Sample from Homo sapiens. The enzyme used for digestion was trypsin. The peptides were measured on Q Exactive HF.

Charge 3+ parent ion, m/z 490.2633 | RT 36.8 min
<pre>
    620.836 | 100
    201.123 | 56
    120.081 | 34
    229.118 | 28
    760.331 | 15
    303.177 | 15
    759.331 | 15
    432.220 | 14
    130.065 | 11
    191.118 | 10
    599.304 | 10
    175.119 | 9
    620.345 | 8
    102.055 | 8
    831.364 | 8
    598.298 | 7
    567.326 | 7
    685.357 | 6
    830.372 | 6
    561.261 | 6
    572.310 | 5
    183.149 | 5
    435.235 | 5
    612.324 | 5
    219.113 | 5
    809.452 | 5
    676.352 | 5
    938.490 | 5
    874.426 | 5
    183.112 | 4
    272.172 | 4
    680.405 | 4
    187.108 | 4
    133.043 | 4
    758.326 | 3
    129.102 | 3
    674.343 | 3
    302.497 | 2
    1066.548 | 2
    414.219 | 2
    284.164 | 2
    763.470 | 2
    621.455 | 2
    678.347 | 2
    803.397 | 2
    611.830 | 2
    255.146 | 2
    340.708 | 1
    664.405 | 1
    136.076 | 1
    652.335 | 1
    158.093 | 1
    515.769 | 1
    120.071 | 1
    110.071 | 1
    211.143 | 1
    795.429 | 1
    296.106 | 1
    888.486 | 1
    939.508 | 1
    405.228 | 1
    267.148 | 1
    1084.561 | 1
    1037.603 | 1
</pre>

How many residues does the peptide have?
It has 13 residues.

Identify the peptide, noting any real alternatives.
VEPLRAELQ[Deamidated]EGAR - confident

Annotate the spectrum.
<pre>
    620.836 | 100 y11^2+
    201.123 | 56 a2
    120.081 | 34 unassigned
    229.118 | 28 b2
    760.331 | 15 unassigned
    303.177 | 15 y3
    759.331 | 15 unassigned
    432.220 | 14 y4
    130.065 | 11 unassigned
    191.118 | 10 unassigned
    599.304 | 10 unassigned
    175.119 | 9 y1
    620.345 | 8 unassigned
    102.055 | 8 imm E
    831.364 | 8 unassigned
    598.298 | 7 unassigned
    567.326 | 7 int PLRAE
    685.357 | 6 y12^2+
    830.372 | 6 unassigned
    561.261 | 6 y5
    572.310 | 5 y10^2+
    183.149 | 5 int PL-CO
    435.235 | 5 unassigned
    612.324 | 5 unassigned
    219.113 | 5 unassigned
    809.452 | 5 unassigned
    676.352 | 5 y12-H2O^2+
    938.490 | 5 unassigned
    874.426 | 5 y8
    183.112 | 4 unassigned
    272.172 | 4 unassigned
    680.405 | 4 int PLRAEL
    187.108 | 4 unassigned
    133.043 | 4 unassigned
    758.326 | 3 unassigned
    129.102 | 3 unassigned
    674.343 | 3 y6
    302.497 | 2 unassigned
    1066.548 | 2 unassigned
    414.219 | 2 unassigned
    284.164 | 2 unassigned
    763.470 | 2 unassigned
    621.455 | 2 unassigned
    678.347 | 2 unassigned
    803.397 | 2 y7
    611.830 | 2 y11-H2O^2+
    255.146 | 2 unassigned
    340.708 | 1 unassigned
    664.405 | 1 unassigned
    136.076 | 1 unassigned
    652.335 | 1 unassigned
    158.093 | 1 y1-NH3
    515.769 | 1 y9^2+
    120.071 | 1 unassigned
    110.071 | 1 unassigned
    211.143 | 1 int PL
    795.429 | 1 b7
    296.106 | 1 unassigned
    888.486 | 1 unassigned
    939.508 | 1 unassigned
    405.228 | 1 unassigned
    267.148 | 1 unassigned
    1084.561 | 1 unassigned
    1037.603 | 1 unassigned
</pre>